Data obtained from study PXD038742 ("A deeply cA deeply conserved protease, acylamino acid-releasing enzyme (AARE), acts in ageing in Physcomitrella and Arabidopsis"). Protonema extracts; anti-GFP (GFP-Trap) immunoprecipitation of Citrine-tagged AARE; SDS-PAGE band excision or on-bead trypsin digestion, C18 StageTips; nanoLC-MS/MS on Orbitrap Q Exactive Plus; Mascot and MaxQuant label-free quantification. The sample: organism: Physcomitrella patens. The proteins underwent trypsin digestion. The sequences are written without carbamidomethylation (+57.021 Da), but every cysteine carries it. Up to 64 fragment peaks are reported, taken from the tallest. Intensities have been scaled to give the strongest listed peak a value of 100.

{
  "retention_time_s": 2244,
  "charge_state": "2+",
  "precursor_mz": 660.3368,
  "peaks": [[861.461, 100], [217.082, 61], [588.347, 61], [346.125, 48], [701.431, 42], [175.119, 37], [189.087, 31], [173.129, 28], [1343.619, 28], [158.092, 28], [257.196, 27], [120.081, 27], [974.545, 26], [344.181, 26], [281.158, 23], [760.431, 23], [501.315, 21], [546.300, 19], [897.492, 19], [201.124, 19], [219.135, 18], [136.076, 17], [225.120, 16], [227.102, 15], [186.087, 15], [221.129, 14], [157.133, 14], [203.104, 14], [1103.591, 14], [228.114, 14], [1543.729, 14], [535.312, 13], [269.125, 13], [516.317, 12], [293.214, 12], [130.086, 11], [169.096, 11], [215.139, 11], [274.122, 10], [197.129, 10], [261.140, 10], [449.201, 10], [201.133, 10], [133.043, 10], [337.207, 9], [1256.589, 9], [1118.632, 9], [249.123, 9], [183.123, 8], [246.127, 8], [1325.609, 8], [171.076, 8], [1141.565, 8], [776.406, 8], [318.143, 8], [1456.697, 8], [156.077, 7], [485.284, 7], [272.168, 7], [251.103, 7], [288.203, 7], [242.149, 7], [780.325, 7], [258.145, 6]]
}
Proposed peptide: SEEICLSGGLVR
Confidence: 0.99
PTMs: only the fixed ones | Theoretical neutral mass: 1318.6551 Da | Mass error: +3.0 ppm | Matched intensity: 48% | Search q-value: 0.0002
Peak labels:
133.043 imm C(cam)
158.092 y1-NH3
173.129 int(LS-CO)
175.119 y1
189.087 a2
201.124 int(LS)
217.082 b2
246.127 int(IC-CO)
258.145 int(LSG)
274.122 int(IC)
346.125 b3
501.315 y5
588.347 y6
701.431 y7
861.461 y8
974.545 y9
1103.591 y10